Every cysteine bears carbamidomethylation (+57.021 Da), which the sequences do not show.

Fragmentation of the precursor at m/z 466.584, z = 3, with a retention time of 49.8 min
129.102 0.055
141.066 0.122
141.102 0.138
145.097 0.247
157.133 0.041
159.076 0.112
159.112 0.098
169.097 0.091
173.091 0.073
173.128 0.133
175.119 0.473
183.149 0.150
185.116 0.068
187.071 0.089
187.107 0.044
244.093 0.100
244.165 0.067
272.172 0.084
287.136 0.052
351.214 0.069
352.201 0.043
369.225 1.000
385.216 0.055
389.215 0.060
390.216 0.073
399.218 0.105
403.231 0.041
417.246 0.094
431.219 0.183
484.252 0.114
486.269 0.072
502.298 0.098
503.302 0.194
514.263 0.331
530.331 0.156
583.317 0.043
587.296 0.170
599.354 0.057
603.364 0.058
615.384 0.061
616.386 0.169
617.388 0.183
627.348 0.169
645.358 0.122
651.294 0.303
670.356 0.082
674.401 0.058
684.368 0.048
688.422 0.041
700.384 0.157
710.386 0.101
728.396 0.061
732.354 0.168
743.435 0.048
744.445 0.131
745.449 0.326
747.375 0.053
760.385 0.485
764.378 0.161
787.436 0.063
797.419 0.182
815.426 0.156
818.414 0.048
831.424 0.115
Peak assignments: 175.119 (y(1)), 272.172 (y(2)), 369.225 (y(3)), 185.116 (y(3)^2), 484.252 (y(4)), 583.317 (y(5)), 670.356 (y(6)), 385.216 (b(3)), 514.263 (b(4)), 627.348 (b(5)), 728.396 (b(6)), 815.426 (b(7)), 351.214 (y(3)-H2O), 352.201 (y(3)-NH3), 710.386 (b(6)-H2O), 797.419 (b(7)-H2O), 486.269 (a(4)), 599.354 (a(5)), 787.436 (a(7))
Candidate: VREELTSVDPPR (almost certain)
Formula: C59H100N18O21 | Monoisotopic mass: 1396.7310 Da | Bonds covered: 9 of 11 | From protein: SRPBCC family protein (Rv1060, O53408) | Position in protein: 70-81 | Organism: Mycobacterium tuberculosis | Precursor neutral mass: 1396.730 Da
Another precursor seems to contribute: GEGAILVDR (2+, m/z 465.26): 187.071 (b(2)), 244.093 (b(3)), 389.215 (y(3)), 502.298 (y(4)), 615.384 (y(5))

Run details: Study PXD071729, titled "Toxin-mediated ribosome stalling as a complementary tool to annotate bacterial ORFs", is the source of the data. Species: Mycobacterium tuberculosis H37Rv. Protease for the digest: trypsin. Instrument used: Orbitrap Eclipse.